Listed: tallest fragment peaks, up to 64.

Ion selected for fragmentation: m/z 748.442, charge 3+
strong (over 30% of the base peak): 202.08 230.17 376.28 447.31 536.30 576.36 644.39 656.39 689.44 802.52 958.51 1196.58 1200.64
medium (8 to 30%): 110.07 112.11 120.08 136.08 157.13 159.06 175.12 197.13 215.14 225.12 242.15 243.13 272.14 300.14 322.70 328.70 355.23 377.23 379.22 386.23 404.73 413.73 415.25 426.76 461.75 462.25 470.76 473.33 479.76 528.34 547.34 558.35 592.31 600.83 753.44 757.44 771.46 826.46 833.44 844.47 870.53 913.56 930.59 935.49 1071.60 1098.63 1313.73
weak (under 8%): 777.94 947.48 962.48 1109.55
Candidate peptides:
1) [TMT6plex]-ANLQTSNIELQLLEAK[TMT6plex] - 0.99
Modifications: a TMT 6/10/11-plex tag on the N-terminus and a TMT 6/10/11-plex tag on K16 | Calculated monoisotopic mass: 2242.2938 Da | Share of listed intensity explained: 55% | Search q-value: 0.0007 | Order not fixed by the main ion series: A1-N2
Fragment assignments: y1 +K[TMT6plex] (376.28) | y2 +A (447.31) | y3 +E (576.36) | y4 +L (689.44) | y5 +L (802.52) | y6 +Q (930.59) | b2 +[TMT6plex]-AN (415.25) | b3 +L (528.34) | b4 +Q (656.39) | b5 +T (757.44) | b6 +S (844.47) | b7 +N (958.51) | b8 +I (1071.60) | b9 +E (1200.64) | b10 +L (1313.73) | y3-H2O (558.35) | y6-NH3 (913.56) | b6-H2O (826.46) | int IE-CO (215.14) | int IE-H2O (225.12) | int LQ (242.15) | int IE (243.13) | int LQL (355.23) | whole tag (230.17)

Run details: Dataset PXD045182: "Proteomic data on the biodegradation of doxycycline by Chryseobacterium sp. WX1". The analysed material came from Chryseobacterium sp. P567. Enzyme used for proteolysis: trypsin. Tandem mass spectra were obtained on Orbitrap Exploris 480 by means of HCD fragmentation.